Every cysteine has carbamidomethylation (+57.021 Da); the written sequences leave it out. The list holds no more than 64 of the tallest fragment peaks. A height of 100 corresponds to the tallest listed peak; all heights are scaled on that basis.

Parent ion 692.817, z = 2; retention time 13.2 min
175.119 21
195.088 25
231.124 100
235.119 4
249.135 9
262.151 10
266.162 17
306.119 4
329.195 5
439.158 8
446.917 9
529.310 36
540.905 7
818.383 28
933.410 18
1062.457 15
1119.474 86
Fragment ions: 175.119 y1 +R; 262.151 y2 +S; 529.310 y5 +PAV; 818.383 y7 +CE; 933.410 y8 +D; 1062.457 y9 +E; 1119.474 y10 +G; 266.162 b2 +KH; 249.135 b2-NH3; 195.088 int HG; 439.158 int HGED
Top candidate: KHGEDCEPAVSR
Confidence: 0.99
Mods: only the fixed ones
Elemental formula: C55H89N19O21S
Monoisotopic mass: 1383.6201 Da
Bond coverage: 7 of 11
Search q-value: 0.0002
Organism: Equus caballus
Neutral mass: 1383.619 Da
Order taken from the database: K1-H2, C6-E7, P8-V10

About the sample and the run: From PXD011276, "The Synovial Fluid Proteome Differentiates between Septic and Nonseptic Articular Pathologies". The sample comes from Equus caballus. The sample: material: synovial fluid; health: osteoarthritis; extract: ProteoMiner low-abundance protein enrichment, on-bead tryptic digest. Protease for the digest: trypsin. The instrument used was Q Exactive.